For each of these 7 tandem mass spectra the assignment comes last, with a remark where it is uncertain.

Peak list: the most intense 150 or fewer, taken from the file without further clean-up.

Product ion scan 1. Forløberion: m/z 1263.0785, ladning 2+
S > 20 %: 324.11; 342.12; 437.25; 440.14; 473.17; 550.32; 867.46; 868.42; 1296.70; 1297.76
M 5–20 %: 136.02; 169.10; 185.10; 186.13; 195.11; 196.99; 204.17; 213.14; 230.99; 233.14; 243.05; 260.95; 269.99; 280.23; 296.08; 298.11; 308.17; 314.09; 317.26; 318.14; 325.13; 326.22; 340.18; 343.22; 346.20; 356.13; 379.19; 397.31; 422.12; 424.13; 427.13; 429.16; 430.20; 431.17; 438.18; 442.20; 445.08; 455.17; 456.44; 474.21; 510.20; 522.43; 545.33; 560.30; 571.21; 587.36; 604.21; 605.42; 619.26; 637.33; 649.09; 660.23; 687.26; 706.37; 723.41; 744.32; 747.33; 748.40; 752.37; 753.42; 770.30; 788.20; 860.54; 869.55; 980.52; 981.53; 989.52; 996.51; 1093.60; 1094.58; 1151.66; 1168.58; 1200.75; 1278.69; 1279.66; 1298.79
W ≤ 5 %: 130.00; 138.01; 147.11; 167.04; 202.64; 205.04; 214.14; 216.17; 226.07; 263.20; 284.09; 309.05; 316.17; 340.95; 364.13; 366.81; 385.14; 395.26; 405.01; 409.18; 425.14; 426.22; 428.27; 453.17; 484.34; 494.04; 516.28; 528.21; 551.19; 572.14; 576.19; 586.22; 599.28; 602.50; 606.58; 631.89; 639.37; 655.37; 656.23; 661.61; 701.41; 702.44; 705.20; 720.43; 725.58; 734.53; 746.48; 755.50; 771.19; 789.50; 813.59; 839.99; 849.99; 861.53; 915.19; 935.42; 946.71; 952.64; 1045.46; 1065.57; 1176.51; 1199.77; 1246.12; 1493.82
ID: [Acetyl]-S[Phospho]TEMMTTEPVPPLELSDDILGK [0.80]; else [Acetyl]-ST[Phospho]EMMTTEPVPPLELSDDILGK [0.15]
Taxon: Mus musculus | Neutral mass: 2524.142 Da
Explained peaks for the leading candidate:
m/z 342.12: b3-H3PO4
m/z 473.17: b4-H3PO4
m/z 1296.70: y12
m/z 1297.76: y12 13C
m/z 440.14: b3
m/z 474.21: b4-H3PO4 13C
m/z 604.21: b5-H3PO4
m/z 317.26: y3
m/z 571.21: b4
m/z 204.17: y2
m/z 213.14: b2-H3PO4
m/z 747.33: y7
m/z 422.12: b3-H2O
m/z 430.20: y4
m/z 1278.69: y12-H2O
m/z 545.33: y5
m/z 860.54: y8
m/z 989.52: y9
m/z 748.40: y7 13C
m/z 935.42: b8-H3PO4
m/z 705.20: b6-H3PO4
m/z 572.14: b4 13C
m/z 1199.77: y11
m/z 861.53: y8 13C
m/z 147.11: y1

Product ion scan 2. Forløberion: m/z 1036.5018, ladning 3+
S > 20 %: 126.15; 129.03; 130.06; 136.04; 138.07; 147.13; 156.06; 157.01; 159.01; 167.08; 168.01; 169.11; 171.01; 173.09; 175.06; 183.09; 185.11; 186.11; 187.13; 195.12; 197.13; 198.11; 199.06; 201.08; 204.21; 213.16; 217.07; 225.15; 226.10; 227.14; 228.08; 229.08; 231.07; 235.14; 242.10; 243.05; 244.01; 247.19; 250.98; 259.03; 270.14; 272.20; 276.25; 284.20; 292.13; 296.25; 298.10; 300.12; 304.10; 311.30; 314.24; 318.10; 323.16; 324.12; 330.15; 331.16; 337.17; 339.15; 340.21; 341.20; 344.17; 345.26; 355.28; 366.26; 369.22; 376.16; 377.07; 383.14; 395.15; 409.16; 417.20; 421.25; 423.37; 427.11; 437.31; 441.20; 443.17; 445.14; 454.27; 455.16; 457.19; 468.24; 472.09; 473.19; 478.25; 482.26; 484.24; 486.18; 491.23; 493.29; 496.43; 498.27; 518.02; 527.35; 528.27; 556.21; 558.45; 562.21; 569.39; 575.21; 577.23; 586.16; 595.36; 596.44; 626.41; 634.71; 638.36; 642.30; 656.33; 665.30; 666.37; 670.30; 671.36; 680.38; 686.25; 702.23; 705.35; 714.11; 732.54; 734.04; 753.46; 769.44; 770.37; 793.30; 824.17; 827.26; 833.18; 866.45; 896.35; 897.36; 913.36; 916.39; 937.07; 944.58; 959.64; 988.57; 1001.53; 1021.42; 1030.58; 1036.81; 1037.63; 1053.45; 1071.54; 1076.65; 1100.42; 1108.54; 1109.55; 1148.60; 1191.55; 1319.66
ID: unknown
Neutral mass: 3106.484 Da

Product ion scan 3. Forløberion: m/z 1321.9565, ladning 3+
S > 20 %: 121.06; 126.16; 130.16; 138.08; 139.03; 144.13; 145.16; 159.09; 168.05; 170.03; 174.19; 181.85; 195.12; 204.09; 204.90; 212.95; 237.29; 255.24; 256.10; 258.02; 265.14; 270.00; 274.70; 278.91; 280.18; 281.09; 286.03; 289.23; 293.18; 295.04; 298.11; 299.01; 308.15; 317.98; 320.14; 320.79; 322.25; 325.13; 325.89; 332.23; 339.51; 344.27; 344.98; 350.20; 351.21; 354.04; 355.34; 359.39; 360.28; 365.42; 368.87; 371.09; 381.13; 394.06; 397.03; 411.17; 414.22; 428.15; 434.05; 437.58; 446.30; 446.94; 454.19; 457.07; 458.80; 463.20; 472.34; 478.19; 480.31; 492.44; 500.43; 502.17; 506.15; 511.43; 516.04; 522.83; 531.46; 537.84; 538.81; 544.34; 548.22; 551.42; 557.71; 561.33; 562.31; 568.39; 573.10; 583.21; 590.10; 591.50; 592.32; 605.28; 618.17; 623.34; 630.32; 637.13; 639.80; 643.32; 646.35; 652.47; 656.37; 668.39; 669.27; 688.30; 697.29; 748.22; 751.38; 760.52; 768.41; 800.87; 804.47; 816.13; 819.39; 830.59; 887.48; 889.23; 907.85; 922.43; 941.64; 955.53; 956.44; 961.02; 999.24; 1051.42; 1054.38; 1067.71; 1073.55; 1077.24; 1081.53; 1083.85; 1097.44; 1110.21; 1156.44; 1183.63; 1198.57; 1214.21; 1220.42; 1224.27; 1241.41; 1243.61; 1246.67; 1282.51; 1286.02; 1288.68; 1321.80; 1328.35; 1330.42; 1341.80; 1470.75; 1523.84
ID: no confident match
Neutral mass: 3962.848 Da

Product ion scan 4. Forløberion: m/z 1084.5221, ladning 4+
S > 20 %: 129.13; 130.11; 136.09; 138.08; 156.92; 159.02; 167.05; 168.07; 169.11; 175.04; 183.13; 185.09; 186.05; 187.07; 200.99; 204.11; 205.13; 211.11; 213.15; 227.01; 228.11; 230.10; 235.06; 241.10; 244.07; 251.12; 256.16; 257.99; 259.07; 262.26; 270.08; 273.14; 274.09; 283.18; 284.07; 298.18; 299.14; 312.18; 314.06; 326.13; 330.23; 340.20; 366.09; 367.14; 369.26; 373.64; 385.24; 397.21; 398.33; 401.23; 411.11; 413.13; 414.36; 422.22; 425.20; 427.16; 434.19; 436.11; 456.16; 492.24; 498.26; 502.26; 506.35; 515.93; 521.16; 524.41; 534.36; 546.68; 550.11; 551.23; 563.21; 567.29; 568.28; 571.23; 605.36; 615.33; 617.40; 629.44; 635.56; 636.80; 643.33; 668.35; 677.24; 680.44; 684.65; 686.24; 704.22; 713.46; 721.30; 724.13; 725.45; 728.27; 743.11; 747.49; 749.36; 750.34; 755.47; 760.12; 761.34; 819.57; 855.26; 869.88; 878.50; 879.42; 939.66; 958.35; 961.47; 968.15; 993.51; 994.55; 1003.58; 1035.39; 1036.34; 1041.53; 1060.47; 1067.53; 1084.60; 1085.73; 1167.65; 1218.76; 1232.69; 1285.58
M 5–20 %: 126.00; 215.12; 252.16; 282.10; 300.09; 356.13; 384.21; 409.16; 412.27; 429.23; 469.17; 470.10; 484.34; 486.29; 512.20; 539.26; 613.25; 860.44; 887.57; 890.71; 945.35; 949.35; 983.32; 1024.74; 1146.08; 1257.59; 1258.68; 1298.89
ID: none found
Neutral mass: 4334.059 Da

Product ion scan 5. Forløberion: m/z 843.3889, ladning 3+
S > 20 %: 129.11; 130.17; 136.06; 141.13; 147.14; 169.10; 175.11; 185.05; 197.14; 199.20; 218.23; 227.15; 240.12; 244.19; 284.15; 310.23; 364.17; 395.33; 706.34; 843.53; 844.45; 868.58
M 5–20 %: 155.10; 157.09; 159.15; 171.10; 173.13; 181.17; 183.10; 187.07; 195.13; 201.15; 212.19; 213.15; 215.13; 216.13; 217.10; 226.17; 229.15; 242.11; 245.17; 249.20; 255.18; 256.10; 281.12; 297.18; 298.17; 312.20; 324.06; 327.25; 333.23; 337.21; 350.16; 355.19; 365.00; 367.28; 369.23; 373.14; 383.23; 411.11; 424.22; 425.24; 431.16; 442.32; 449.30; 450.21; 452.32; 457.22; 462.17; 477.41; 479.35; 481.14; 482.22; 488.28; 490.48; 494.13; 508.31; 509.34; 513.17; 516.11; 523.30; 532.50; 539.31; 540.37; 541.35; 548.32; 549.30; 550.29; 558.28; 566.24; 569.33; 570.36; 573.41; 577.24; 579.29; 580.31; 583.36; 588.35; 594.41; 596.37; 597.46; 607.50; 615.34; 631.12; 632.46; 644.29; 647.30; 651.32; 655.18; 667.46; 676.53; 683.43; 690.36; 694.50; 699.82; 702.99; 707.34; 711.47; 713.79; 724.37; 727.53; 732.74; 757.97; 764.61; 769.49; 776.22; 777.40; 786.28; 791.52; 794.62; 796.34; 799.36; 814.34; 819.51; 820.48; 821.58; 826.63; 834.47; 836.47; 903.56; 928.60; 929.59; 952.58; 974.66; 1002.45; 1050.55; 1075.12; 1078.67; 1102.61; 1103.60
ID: no peptide assigned
Neutral mass: 2527.145 Da

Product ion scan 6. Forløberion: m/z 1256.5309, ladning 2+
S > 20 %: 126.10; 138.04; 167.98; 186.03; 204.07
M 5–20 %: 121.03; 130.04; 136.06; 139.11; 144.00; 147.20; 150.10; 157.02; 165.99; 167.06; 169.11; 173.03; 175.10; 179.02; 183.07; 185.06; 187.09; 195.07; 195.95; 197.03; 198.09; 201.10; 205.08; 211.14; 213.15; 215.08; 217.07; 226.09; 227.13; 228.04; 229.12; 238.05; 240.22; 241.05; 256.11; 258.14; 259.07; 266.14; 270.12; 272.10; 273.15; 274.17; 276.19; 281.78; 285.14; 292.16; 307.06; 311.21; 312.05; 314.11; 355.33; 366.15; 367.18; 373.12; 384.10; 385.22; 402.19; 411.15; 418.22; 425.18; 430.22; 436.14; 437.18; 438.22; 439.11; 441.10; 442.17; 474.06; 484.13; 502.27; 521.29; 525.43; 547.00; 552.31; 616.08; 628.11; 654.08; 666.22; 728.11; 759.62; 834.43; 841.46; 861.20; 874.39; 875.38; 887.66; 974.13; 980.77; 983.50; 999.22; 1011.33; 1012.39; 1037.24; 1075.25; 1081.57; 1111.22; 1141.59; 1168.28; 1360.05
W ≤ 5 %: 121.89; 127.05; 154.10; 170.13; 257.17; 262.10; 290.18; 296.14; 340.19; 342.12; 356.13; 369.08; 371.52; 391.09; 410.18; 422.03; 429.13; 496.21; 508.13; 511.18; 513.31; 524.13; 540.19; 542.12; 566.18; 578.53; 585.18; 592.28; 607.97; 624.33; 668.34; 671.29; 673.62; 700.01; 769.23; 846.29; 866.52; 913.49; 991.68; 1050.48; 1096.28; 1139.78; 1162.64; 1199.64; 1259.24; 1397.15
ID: not identified
Neutral mass: 2511.047 Da

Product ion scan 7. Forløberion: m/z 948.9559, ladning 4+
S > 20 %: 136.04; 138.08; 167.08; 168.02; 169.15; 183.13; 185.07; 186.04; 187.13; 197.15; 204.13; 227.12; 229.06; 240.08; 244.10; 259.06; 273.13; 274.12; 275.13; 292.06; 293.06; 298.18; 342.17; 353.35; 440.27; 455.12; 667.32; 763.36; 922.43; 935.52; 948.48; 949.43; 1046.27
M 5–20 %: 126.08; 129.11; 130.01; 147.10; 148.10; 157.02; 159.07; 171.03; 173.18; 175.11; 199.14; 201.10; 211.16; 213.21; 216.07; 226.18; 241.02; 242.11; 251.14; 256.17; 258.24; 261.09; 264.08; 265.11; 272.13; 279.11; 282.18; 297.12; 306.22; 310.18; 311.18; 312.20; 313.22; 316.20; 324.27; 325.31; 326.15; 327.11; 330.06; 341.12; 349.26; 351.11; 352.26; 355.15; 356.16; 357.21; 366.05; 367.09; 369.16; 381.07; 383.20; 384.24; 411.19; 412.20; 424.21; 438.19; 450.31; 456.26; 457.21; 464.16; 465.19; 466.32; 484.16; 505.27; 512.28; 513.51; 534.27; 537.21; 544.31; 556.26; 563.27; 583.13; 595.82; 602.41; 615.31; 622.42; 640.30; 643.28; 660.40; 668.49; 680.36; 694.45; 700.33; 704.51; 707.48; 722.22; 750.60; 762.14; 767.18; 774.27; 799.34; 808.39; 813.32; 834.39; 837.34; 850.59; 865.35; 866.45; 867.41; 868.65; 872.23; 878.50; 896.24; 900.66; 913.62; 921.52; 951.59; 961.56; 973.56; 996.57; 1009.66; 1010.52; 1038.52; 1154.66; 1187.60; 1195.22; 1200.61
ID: no reliable match
Neutral mass: 3791.794 Da

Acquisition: The sample was sourced from Mus musculus. Instrument = Orbitrap Fusion Lumos. Fragments were measured at unit resolution, so match them within 0.5 m/z.